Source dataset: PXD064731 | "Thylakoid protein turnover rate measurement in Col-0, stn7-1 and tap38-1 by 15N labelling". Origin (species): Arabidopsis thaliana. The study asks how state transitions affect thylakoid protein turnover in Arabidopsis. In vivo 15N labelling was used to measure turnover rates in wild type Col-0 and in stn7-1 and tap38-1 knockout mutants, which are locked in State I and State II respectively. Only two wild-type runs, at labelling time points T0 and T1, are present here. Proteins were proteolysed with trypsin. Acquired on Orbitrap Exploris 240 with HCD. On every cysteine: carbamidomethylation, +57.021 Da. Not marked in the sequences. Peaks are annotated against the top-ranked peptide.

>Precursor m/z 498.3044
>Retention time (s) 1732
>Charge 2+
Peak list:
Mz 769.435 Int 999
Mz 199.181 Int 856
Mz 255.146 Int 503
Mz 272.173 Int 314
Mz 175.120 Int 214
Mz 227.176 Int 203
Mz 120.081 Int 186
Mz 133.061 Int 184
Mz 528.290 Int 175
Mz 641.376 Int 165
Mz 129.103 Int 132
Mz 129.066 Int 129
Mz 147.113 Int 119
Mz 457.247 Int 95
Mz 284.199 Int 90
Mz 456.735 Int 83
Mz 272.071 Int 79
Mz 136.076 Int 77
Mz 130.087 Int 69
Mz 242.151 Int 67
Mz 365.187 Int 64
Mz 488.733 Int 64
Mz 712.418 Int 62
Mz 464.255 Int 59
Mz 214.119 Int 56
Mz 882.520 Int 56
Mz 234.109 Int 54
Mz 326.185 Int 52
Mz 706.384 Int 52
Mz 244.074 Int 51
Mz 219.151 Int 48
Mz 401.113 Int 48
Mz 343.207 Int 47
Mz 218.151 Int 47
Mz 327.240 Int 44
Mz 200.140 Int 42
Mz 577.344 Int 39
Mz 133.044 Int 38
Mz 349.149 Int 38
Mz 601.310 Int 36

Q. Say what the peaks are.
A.
129.066: GA internal
175.120: y1+
199.181: a2+
227.176: b2+
242.151: IGA internal
284.199: b3+
326.185: y3-NH3+
343.207: y3+
528.290: y5+
641.376: y6+
712.418: y7+
769.435: y8+
882.520: y9+

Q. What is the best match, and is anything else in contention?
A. LIGALANPAR [99%]

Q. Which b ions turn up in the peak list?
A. b2 and b3.